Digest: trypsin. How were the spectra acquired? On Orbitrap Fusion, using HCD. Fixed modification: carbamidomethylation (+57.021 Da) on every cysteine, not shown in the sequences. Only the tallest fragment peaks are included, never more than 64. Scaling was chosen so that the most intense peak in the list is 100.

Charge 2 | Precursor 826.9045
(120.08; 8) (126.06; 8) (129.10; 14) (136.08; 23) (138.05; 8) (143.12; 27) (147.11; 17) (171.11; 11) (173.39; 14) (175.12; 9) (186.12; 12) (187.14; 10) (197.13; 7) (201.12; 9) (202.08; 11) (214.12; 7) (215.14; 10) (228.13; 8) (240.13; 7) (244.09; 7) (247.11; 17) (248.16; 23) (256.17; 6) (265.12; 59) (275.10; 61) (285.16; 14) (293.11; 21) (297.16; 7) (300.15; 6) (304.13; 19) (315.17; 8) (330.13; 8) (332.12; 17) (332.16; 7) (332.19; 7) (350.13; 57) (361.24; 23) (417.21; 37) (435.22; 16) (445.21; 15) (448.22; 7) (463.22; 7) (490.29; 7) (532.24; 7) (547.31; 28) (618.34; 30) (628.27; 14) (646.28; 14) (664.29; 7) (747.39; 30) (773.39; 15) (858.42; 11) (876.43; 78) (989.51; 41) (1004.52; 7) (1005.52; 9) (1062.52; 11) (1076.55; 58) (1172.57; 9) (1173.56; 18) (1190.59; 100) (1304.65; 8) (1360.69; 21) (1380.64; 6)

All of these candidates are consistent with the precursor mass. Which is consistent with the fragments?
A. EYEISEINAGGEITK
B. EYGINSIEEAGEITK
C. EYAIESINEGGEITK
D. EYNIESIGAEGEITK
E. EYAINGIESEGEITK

EYGINSIEEAGEITK, listed as B. Compare the matched b and y ions: 7 for A, 16 for B, 7 for C, 9 for D and 9 for E.

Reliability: 0.99
Ions assigned: 1190.59 (y11); 876.43 (y8); 275.10 (b2-18); 265.12 (a2); 1076.55 (y10); 350.13 (b3); 989.51 (y9); 747.39 (y7); 618.34 (y6); 547.31 (y5); 143.12 (internal GI-28); 136.08 (immonium Y); 248.16 (y2); 361.24 (y3); 293.11 (b2); 1360.69 (y13); 1173.56 (y11-17); 332.12 (b3-18); 147.11 (y1); 435.22 (a4); 445.21 (b4-18); 129.10 (y1-18); 646.28 (b6-18); 285.16 (internal GIN); 171.11 (internal GI); 202.08 (internal NS); 858.42 (y8-18); 187.14 (internal IT-28); 215.14 (internal IT); 201.12 (internal SI); 1172.57 (y11-18); 330.13 (internal EEA); 228.13 (internal IN); 315.17 (internal INS); 490.29 (y4); 448.22 (internal YGIN); 197.13 (internal IT-18); 297.16 (internal INS-18); 664.29 (b6); 463.22 (b4); 300.15 (internal GEI)